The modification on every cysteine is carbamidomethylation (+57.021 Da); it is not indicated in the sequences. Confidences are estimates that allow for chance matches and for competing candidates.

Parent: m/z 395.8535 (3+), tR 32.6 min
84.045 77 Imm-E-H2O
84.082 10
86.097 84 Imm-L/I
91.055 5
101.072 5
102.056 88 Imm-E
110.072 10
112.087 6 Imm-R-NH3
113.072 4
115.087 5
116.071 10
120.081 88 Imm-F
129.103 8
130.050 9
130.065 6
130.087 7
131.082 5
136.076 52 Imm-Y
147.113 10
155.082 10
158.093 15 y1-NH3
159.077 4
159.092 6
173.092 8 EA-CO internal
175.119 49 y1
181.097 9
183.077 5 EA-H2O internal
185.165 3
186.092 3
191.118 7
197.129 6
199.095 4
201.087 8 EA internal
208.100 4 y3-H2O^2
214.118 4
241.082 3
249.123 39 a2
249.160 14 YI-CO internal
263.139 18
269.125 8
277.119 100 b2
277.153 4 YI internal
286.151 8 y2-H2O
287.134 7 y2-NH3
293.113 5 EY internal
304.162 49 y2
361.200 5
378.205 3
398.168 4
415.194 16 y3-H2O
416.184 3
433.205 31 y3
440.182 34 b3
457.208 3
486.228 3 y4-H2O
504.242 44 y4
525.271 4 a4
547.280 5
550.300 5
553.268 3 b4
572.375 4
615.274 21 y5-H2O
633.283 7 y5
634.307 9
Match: FEYIEAEER 99%
Molecular formula: C53H76N12O19 | Precursor error: +3.1 ppm | Bonds covered: 7 of 8 | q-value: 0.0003 | Measured neutral mass: 1184.539 Da | Order not fixed by the main ion series: F1-E2

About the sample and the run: The sample was digested using trypsin. Fragment ions were generated by HCD.